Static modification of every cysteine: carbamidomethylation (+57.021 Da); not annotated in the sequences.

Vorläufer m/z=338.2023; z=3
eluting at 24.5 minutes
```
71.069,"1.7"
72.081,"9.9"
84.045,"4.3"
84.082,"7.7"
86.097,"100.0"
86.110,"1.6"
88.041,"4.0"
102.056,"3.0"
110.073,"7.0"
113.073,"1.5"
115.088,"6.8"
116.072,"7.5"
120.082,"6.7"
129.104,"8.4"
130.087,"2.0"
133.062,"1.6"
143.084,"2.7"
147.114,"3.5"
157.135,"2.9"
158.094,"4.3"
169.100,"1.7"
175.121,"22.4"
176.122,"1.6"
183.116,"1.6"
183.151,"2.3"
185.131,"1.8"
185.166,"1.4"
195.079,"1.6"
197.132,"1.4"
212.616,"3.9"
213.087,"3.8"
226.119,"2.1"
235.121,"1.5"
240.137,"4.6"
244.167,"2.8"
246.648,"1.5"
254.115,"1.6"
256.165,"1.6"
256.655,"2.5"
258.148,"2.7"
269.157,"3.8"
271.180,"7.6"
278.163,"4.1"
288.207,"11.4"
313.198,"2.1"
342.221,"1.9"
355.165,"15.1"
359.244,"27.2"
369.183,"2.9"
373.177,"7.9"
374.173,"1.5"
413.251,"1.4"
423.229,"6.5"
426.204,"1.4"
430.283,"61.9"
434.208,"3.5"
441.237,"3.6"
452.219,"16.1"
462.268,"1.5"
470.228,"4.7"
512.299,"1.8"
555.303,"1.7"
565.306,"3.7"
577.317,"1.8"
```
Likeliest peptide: EKDPLAALR 99%
Calculated mass: 1011.5713 Da
Bond coverage: 7 of 8
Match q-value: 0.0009
Protein match: E3 ubiquitin-protein ligase UBR4 (UBR4, Q5T4S7)
Position in protein: 435-443
Residues the ladder does not order: E1-K2
Fragment annotation: immonium E-H2O = 84.045; immonium K-NH3 = 84.082; immonium L/I = 86.097; immonium D = 88.041; a1 = 102.056; int(AA-CO) = 115.088; int(AA) = 143.084; int(LA-CO) = 157.135; y1-NH3 = 158.094; y1 = 175.121; int(LA) = 185.131; int(DP) = 213.087; b2-H2O = 240.137; b2 = 258.148; y2-NH3 = 271.180; y2 = 288.207; y3-NH3 = 342.221; b3-H2O = 355.165; y3 = 359.244; b3 = 373.177; y4 = 430.283; b4-H2O = 452.219; b4 = 470.228; b5-H2O = 565.306

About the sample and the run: Organism(s): Homo sapiens. Experimental condition: strain: HK-2; material: cells. Digestion: trypsin. Precursors were fragmented using HCD; instrument: Q Exactive.